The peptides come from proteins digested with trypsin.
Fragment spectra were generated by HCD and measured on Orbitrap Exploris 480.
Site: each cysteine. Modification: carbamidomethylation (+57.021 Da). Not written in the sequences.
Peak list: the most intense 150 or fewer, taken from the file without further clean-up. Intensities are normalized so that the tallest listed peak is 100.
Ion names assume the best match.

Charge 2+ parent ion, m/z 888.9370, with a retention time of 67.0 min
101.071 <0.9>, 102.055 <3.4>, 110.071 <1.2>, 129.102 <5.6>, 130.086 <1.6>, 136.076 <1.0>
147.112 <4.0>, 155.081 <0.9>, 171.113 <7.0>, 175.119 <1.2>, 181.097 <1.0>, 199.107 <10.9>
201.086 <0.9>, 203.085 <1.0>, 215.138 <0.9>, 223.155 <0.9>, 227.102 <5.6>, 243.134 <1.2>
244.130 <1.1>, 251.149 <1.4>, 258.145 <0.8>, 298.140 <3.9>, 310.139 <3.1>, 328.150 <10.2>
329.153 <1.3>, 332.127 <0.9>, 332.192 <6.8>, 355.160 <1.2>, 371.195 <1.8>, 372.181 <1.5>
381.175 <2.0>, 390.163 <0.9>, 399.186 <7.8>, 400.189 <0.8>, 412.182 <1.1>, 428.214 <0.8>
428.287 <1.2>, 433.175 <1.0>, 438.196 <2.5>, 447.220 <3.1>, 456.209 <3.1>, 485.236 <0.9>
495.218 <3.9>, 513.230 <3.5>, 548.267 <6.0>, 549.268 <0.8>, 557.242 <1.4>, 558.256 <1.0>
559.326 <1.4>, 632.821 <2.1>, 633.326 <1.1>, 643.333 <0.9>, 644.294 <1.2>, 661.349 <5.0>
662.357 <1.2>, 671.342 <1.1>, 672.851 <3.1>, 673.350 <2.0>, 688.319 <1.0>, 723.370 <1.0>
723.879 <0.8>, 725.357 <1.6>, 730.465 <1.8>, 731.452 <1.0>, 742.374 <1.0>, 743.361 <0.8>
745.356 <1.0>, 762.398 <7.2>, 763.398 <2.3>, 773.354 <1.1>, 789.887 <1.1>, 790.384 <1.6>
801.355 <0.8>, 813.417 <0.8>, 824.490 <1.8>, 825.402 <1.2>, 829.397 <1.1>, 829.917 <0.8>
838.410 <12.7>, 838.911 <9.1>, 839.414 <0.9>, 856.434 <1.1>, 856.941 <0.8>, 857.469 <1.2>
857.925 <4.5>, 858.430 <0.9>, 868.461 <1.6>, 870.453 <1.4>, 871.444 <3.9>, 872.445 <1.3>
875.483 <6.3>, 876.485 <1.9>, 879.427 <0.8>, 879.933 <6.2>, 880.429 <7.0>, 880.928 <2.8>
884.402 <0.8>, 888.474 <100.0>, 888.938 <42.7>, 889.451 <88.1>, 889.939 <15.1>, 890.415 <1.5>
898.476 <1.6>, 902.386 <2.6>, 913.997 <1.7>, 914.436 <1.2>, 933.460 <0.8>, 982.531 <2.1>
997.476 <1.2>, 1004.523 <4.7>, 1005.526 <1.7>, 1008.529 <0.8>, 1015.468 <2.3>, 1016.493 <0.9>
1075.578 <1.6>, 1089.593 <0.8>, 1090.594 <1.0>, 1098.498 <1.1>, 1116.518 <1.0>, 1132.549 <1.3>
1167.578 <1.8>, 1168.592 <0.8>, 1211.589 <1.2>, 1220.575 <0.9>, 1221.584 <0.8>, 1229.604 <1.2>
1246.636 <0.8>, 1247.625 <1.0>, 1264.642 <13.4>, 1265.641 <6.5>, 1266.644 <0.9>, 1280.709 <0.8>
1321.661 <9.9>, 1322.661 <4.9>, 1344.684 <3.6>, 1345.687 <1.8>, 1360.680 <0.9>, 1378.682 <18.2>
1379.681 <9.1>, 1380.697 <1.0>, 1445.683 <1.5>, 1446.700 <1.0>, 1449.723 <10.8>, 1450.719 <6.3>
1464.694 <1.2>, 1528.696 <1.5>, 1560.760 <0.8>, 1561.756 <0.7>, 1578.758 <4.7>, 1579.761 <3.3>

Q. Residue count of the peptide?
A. Peptide length = 17 residues.

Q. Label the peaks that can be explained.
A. 147.112 -> y(1) +K | 332.192 -> y(3) +GQ | 447.220 -> y(4) +D | 548.267 -> y(5) +T | 661.349 -> y(6) +L | 762.398 -> y(7) +T | 875.483 -> y(8) +L | 1004.523 -> y(9) +E | 1167.578 -> y(10) +Y | 1264.642 -> y(11) +P | 632.821 -> y(11)++ | 1321.661 -> y(12) +G | 1378.682 -> y(13) +G | 1449.723 -> y(14) +A | 725.357 -> y(14)++ | 1578.758 -> y(15) +E | 789.887 -> y(15)++ | 838.410 -> y(16)++ +P | 199.107 -> b(2) +TP | 328.150 -> b(3) +E | 399.186 -> b(4) +A | 456.209 -> b(5) +G | 513.230 -> b(6) +G | 902.386 -> b(9) +PYE | 1015.468 -> b(10) +L | 1116.518 -> b(11) +T | 1229.604 -> b(12) +L | 1445.683 -> b(14) +TD | 129.102 -> y(1)-H2O | 130.086 -> y(1)-NH3 | 258.145 -> y(2)-NH3 | 643.333 -> y(6)-H2O | 857.469 -> y(8)-H2O | 1246.636 -> y(11)-H2O | 1360.680 -> y(13)-H2O | 1560.760 -> y(15)-H2O | 829.397 -> y(16)-H2O++ | 181.097 -> b(2)-H2O | 310.139 -> b(3)-H2O | 381.175 -> b(4)-H2O | 438.196 -> b(5)-H2O | 495.218 -> b(6)-H2O | 1098.498 -> b(11)-H2O | 1211.589 -> b(12)-H2O | 171.113 -> a(2) | 371.195 -> a(4) | 428.214 -> a(5) | 485.236 -> a(6) | 879.933 -> precursor-H2O++ | 888.938 -> precursor++ | 155.081 -> internal-GP | 201.086 -> internal-EA | 215.138 -> internal-LT | 227.102 -> internal-PE | 243.134 -> internal-EL | 298.140 -> internal-PEA | 355.160 -> internal-PEAG | 390.163 -> internal-PYE | 412.182 -> internal-PEAGG | 101.071 -> immonium Q | 102.055 -> immonium E | 136.076 -> immonium Y | 329.153 -> b(3) M+1 | 400.189 -> b(4) M+1 | 549.268 -> y(5) M+1 | 633.326 -> y(11)++ M+1 | 662.357 -> y(6) M+1 | 763.398 -> y(7) M+1 | 790.384 -> y(15)++ M+1 | 838.911 -> y(16)++ M+1 | 839.414 -> y(16)++ M+2 | 876.485 -> y(8) M+1 | 880.429 -> precursor-H2O++ M+1 | 880.928 -> precursor-H2O++ M+2 | 1005.526 -> y(9) M+1 | 1168.592 -> y(10) M+1 | 1265.641 -> y(11) M+1 | 1266.644 -> y(11) M+2 | 1322.661 -> y(12) M+1 | 1379.681 -> y(13) M+1 | 1450.719 -> y(14) M+1 | 1561.756 -> y(15)-H2O M+1 | 1579.761 -> y(15) M+1

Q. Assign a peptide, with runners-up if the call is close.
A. TPEAGGPYELTLTDGQK (confident)

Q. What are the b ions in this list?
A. b2, b3, b4, b5, b6, b9, b10, b11, b12 and b14.

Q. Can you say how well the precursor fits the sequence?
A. Theory gives m/z 888.9362; the error is then +0.9 ppm.

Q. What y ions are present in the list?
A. y1, y3, y4, y5, y6, y7, y8, y9, y10, y11, y12, y13, y14, y15 and y16.